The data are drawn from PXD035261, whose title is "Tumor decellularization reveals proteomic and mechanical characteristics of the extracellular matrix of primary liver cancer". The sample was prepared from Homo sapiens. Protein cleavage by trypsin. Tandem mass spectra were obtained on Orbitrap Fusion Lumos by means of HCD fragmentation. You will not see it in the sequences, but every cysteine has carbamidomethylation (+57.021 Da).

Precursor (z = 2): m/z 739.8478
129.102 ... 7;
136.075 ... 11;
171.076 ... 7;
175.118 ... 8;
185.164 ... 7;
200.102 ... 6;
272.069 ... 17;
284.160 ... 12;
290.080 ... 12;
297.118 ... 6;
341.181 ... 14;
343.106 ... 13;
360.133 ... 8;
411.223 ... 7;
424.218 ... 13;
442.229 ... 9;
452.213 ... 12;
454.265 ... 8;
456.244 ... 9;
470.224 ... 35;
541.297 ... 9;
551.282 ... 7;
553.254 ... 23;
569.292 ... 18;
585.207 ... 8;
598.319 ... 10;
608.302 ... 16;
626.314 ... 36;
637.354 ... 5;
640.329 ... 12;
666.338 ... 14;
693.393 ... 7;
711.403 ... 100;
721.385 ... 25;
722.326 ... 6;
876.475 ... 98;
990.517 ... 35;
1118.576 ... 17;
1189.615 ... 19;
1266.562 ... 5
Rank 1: ECAQNPLLCAFR, secure, 99%
PTMs: only the fixed ones | Monoisotopic mass: 1477.6806 Da | Share of listed intensity explained: 40% | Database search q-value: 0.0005 | Neutral mass: 1477.681 Da | Order taken from the database: E1-C2, P6-L7, C9-F11
Ion assignments:
129.102 ... 7 "none";
136.075 ... 11 "none";
171.076 ... 7 "none";
175.118 ... 8 "y1+";
185.164 ... 7 "none";
200.102 ... 6 "none";
272.069 ... 17 "b2-H2O+";
284.160 ... 12 "none";
290.080 ... 12 "b2+";
297.118 ... 6 "none";
341.181 ... 14 "none";
343.106 ... 13 "b3-H2O+";
360.133 ... 8 "int(CAQ)";
411.223 ... 7 "none";
424.218 ... 13 "none";
442.229 ... 9 "none";
452.213 ... 12 "none";
454.265 ... 8 "none";
456.244 ... 9 "none";
470.224 ... 35 "none";
541.297 ... 9 "none";
551.282 ... 7 "y9-NH3++";
553.254 ... 23 "y4+";
569.292 ... 18 "none";
585.207 ... 8 "b5-H2O+";
598.319 ... 10 "none";
608.302 ... 16 "none";
626.314 ... 36 "none";
637.354 ... 5 "none";
640.329 ... 12 "none";
666.338 ... 14 "y5+";
693.393 ... 7 "none";
711.403 ... 100 "none";
721.385 ... 25 "none";
722.326 ... 6 "none";
876.475 ... 98 "y7+";
990.517 ... 35 "y8+";
1118.576 ... 17 "y9+";
1189.615 ... 19 "y10+";
1266.562 ... 5 "none"